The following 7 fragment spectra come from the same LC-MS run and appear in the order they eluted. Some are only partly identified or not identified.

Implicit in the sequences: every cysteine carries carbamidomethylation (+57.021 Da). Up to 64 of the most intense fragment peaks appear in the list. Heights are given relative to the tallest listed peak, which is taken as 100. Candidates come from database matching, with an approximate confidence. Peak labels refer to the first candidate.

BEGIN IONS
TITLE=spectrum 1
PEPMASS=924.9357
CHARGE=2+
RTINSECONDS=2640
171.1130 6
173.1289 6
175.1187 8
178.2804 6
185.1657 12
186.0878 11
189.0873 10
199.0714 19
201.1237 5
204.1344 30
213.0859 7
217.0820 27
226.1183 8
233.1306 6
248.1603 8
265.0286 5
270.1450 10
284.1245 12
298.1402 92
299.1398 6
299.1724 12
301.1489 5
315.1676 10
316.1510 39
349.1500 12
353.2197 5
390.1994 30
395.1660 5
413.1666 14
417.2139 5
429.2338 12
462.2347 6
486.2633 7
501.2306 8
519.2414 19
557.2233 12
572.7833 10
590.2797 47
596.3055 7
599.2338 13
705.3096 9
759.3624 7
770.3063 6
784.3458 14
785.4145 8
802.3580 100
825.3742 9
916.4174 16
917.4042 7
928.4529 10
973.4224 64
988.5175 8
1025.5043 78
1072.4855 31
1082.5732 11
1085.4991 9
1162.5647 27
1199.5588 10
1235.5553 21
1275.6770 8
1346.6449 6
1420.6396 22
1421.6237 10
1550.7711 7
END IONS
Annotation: nothing assigned
First choice: no confident match

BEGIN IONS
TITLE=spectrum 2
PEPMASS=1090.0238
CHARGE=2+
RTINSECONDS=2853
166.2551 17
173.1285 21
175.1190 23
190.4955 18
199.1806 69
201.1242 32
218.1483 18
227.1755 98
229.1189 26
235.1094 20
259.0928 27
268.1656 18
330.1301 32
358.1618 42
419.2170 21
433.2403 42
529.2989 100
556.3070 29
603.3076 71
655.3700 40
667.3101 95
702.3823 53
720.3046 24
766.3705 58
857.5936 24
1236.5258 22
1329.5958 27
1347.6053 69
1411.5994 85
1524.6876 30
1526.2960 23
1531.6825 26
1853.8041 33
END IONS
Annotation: 218.1483 y2 | 433.2403 y4 | 667.3101 y6 | 766.3705 y7 | 1411.5994 y13 | 1524.6876 y14 | 1853.8041 y17 | 227.1755 b2 | 655.3700 b6 | 201.1242 y2-NH3 | 603.3076 y6-CH4SO | 702.3823 y7-CH4SO | 1347.6053 y13-CH4SO | 199.1806 a2 | 229.1189 int. VE | 259.0928 int. EE | 330.1301 int. EEA | 358.1618 int. VEE
First choice: LLVEEAIN[+0.9840]DDNSVVSM[+15.9949]SQAK
Conf.: 0.50
Lower-ranked matches: LLVEEAINDDN[+0.9840]SVVSM[+15.9949]SQAK, 0.35

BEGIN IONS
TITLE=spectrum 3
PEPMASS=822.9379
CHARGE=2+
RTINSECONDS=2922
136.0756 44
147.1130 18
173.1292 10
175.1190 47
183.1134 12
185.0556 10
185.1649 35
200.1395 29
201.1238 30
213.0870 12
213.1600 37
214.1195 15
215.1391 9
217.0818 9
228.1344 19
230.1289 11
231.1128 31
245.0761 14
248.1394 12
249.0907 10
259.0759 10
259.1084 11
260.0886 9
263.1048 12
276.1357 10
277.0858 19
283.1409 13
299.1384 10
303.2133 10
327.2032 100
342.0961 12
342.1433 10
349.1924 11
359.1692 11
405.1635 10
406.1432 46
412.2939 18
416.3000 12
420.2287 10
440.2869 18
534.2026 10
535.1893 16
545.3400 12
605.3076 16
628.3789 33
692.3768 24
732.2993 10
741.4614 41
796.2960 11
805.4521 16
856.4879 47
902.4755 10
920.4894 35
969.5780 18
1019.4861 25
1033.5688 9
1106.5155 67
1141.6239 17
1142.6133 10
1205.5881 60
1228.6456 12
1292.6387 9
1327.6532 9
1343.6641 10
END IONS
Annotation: 147.1130 y1 | 349.1924 y3 | 420.2287 y4 | 605.3076 y6 | 1019.4861 y10 | 1106.5155 y11 | 1205.5881 y12 | 213.1600 b2 | 327.2032 b3 | 440.2869 b4 | 185.1649 a2 | 412.2939 a4 | 214.1195 int. AAA
First choice: IVNIVSGELN[+0.9840]NAAAMK
Conf.: 0.95

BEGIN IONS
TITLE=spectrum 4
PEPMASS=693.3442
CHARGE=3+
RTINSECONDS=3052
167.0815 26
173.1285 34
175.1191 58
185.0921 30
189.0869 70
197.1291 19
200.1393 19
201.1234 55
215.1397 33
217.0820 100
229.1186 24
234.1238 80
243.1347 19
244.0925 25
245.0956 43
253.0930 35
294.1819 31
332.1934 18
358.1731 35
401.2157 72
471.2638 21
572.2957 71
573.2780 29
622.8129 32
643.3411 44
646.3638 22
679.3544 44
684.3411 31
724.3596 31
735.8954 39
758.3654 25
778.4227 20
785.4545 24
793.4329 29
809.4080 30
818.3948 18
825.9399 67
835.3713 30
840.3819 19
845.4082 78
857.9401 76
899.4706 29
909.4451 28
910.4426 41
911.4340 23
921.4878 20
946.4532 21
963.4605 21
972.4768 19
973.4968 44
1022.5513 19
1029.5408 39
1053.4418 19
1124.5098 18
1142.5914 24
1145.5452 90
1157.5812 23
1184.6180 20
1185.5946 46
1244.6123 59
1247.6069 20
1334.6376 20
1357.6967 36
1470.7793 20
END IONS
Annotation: 175.1191 y1 | 401.2157 y3 | 643.3411 y5 | 758.3654 y6 | 845.4082 y7 | 973.4968 y8 | 1145.5452 y10 | 573.2780 y10++ | 1244.6123 y11 | 622.8129 y11++ | 1357.6967 y12 | 679.3544 y12++ | 1470.7793 y13 | 735.8954 y13++ | 809.4080 y14++ | 857.9401 y15++ | 572.2957 y15+++ | 217.0820 b2 | 825.9399 y15-CH4SO++ | 189.0869 a2 | 201.1234 int. DL-CO | 215.1397 int. LE-CO | 229.1186 int. DL | 243.1347 int. LE | 245.0956 int. PM[+15.9949] | 471.2638 int. PM[+15.9949]IL
First choice: SEFPM[+15.9949]ILVGN[+0.9840]KSDLEPER
Conf.: 0.98

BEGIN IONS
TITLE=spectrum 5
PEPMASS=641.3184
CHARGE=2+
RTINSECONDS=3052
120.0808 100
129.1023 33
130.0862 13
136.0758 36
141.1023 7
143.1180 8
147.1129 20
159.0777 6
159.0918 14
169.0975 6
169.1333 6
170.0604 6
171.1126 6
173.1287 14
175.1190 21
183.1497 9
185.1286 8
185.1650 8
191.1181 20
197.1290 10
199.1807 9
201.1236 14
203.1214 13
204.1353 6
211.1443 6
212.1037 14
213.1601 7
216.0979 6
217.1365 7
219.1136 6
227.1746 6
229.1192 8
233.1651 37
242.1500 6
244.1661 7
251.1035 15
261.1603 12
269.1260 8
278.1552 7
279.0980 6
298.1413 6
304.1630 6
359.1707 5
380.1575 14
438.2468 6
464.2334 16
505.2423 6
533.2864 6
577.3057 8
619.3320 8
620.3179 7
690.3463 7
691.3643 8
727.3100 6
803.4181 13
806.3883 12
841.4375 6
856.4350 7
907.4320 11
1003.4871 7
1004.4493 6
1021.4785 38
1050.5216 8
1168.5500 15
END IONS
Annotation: 147.1129 y1 | 278.1552 y2 | 464.2334 y3 | 691.3643 y5 | 806.3883 y6 | 907.4320 y7 | 1021.4785 y8 | 1168.5500 y9 | 261.1603 b2 | 129.1023 y1-H2O | 130.0862 y1-NH3 | 1004.4493 y8-NH3 | 233.1651 a2 | 216.0979 int. NT | 120.0808 immonium F | 159.0918 immonium W
First choice: IFNTN[+0.9840]NLWMK
Conf.: 0.90
Lower-ranked matches: IFNTNN[+0.9840]LWMK, 0.05

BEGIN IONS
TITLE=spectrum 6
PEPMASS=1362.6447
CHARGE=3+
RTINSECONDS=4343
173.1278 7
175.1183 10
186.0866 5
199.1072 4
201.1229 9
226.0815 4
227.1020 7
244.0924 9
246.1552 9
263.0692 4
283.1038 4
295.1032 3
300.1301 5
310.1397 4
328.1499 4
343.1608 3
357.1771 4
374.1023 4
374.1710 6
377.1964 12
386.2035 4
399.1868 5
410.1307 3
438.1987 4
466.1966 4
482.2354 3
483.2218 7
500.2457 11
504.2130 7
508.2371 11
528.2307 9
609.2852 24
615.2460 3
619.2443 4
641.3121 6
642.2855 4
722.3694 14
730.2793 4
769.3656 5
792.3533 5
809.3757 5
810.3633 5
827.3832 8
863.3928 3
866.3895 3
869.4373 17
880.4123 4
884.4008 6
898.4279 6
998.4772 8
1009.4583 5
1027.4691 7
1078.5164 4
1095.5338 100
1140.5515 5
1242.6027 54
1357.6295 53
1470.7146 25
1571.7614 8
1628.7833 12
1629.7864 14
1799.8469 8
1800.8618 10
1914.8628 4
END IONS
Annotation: 175.1183 y1 | 246.1552 y2 | 377.1964 y3 | 508.2371 y4 | 609.2852 y5 | 722.3694 y6 | 869.4373 y7 | 998.4772 y8 | 1095.5338 y9 | 1242.6027 y10 | 1357.6295 y11 | 1470.7146 y12 | 1571.7614 y13 | 1628.7833 y14 | 1799.8469 y16 | 1914.8628 y17 | 201.1229 b2 | 386.2035 b4 | 500.2457 b5 | 827.3832 b8 | 898.4279 b9 | 1027.4691 b10 | 1140.5515 b11 | 482.2354 b5-H2O | 483.2218 b5-NH3 | 809.3757 b8-H2O | 810.3633 b8-NH3 | 880.4123 b9-H2O | 1009.4583 b10-H2O | 173.1278 a2 | 186.0866 int. GQ | 199.1072 int. PT | 226.0815 int. NE-H2O | 227.1020 int. PE | 244.0924 int. NE | 300.1301 int. GQN | 310.1397 int. PTE-H2O | 328.1499 int. PTE | 343.1608 int. NEV | 357.1771 int. INE | 374.1710 int. FPE | 399.1868 int. PTEA | 504.2130 int. M[+15.9949]INE | 528.2307 int. PTEAE | 641.3121 int. PTEAEL | 1629.7864 y14 isotope | 1800.8618 y16 isotope
First choice: SLGQNPTEAELQNM[+15.9949]INEVDADGNGTIDFPEFLTMMAR with an M+1 precursor
Conf.: 0.70
Lower-ranked matches: SLGQNPTEAELQN[+0.9840]M[+15.9949]INEVDADGNGTIDFPEFLTMMAR, 0.10; SLGQNPTEAELQNM[+15.9949]IN[+0.9840]EVDADGNGTIDFPEFLTMMAR, 0.10

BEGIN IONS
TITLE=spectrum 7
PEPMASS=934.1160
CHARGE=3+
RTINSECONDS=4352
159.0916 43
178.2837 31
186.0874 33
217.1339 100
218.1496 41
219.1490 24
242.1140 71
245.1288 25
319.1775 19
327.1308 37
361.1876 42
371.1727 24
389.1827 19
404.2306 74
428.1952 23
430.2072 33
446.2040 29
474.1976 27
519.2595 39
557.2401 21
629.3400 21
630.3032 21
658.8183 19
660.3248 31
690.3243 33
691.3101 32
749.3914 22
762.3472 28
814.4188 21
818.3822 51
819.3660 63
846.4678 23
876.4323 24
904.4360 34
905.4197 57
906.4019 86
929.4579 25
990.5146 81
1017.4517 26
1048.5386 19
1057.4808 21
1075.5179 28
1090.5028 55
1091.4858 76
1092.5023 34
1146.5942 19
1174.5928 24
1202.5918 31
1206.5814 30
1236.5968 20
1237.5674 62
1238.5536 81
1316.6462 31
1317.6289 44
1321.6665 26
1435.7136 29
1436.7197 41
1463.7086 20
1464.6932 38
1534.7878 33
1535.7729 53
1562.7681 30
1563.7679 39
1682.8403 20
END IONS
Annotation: 218.1496 y2 | 404.2306 y3 | 519.2595 y4 | 691.3101 y6 | 762.3472 y7 | 819.3660 y8 | 906.4019 y9 | 1091.4858 y11 | 1238.5536 y12 | 1057.4808 y19++ | 1206.5814 y22++ | 242.1140 b3 | 389.1827 b4 | 446.2040 b5 | 990.5146 b9 | 1202.5918 b11 | 1316.6462 b12 | 658.8183 b12++ | 1463.7086 b13 | 1562.7681 b14 | 371.1727 b4-H2O | 428.1952 b5-H2O | 557.2401 b6-NH3 | 1075.5179 b21-NH3++ | 361.1876 a4 | 1435.7136 a13 | 1534.7878 a14 | 186.0874 int. GQ | 217.1339 int. PF-CO | 245.1288 int. PF | 327.1308 int. PDN | 430.2072 int. PFGQ | 474.1976 int. PDNF | 159.0916 immonium W | 1436.7197 a13 isotope | 1563.7679 b14 isotope
First choice: SGPFGQIFRPDNFVFGQSGAGN[+0.9840]N[+0.9840]WAK
Conf.: 0.40
Lower-ranked matches: SGPFGQLFRPDNFVFGQSGAGN[+0.9840]N[+0.9840]WAK, 0.40; SGPFGQIFRPDN[+0.9840]FVFGQSGAGNN[+0.9840]WAK, 0.10

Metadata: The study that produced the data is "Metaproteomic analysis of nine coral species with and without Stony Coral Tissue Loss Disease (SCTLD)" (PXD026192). Metaproteomic survey of the coral holobiont in nine reef-building coral species sampled as apparently healthy colonies or colonies with Stony Coral Tissue Loss Disease (SCTLD), to find molecular traits of disease progression shared across species. The runs here cover six species. Experimental condition: organism: Pseudodiploria clivosa; material: coral nubbin (tissue with skeleton). enzyme=trypsin. These spectra were measured on Orbitrap Fusion Lumos.